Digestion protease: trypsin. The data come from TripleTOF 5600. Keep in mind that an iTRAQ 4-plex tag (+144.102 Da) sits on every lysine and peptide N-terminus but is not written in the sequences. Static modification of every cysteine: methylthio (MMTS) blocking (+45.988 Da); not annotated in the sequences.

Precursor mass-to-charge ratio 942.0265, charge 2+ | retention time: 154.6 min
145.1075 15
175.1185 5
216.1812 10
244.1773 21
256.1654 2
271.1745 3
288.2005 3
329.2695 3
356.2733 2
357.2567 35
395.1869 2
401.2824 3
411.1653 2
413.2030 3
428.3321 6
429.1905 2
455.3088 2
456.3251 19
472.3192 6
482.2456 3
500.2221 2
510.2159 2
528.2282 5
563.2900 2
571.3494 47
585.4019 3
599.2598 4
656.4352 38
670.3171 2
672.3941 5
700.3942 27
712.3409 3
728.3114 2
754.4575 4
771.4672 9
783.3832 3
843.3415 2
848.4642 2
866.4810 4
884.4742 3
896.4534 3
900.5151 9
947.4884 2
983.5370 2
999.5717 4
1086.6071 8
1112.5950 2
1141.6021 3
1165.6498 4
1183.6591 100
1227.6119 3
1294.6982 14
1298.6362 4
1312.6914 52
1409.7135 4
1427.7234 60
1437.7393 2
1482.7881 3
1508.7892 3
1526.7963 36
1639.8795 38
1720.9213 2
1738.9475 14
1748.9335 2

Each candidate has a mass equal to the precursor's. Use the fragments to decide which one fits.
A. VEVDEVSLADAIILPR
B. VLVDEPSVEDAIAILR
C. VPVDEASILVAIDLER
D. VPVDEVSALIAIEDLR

B - VLVDEPSVEDAIAILR.

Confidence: 0.99
What each peak is:
145.1075,whole tag
175.1185,y1
216.1812,a1
244.1773,b1
256.1654,internal AIA
271.1745,y2-NH3
288.2005,y2
329.2695,a2
357.2567,b2
401.2824,y3
428.3321,a3
429.1905,internal EDAI
456.3251,b3
472.3192,y4
528.2282,internal PSVED
571.3494,b4
585.4019,y5
599.2598,internal PSVEDA
656.4352,y6
672.3941,a5
700.3942,b5
771.4672,y7
866.4810,b7-H2O
884.4742,b7
900.5151,y8
983.5370,b8
999.5717,y9
1086.6071,y10
1112.5950,b9
1165.6498,y11-H2O
1183.6591,y11
1227.6119,b10
1294.6982,y12-H2O
1298.6362,b11
1312.6914,y12
1409.7135,y13-H2O
1427.7234,y13
1482.7881,b13
1508.7892,y14-H2O
1526.7963,y14
1639.8795,y15